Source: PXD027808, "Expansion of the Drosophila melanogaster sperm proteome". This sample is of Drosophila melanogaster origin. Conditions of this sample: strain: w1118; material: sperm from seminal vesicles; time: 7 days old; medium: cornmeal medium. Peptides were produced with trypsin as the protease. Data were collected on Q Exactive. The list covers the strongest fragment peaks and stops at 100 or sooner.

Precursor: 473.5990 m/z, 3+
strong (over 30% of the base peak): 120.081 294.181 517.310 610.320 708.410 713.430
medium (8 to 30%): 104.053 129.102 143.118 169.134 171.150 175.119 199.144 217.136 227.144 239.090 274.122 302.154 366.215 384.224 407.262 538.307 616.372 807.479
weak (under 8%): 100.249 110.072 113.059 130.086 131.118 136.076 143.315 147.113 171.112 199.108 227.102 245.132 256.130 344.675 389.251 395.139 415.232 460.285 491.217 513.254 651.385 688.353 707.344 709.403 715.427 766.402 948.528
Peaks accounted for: {"120.081": "imm(F)", "171.150": "a2", "175.119": "y1", "199.144": "b2", "389.251": "y3", "395.139": "C[Carbamidomethyl]FS internal", "460.285": "y4", "517.310": "y5", "616.372": "y6", "688.353": "b6-H2O", "713.430": "y7"}
Interpretation: VVLC[Carbamidomethyl]FSPVGATLR (99%)
Modifications: carbamidomethylation on C4 | Chemical formula: C64H107N17O17S | Theoretical neutral mass: 1417.7752 Da | Error: +0.0 ppm | Share of listed intensity explained: 36% | Bond coverage: 7 of 12 | Precursor neutral mass: 1417.775 Da
Likely also present: KPGTPEVGLMIFK (3+, m/z 472.94): y1 147.113, y2 294.181, b4 384.224, y3 407.262, y4 538.307, b6 610.320, y5 651.385, y6 708.410, y7 807.479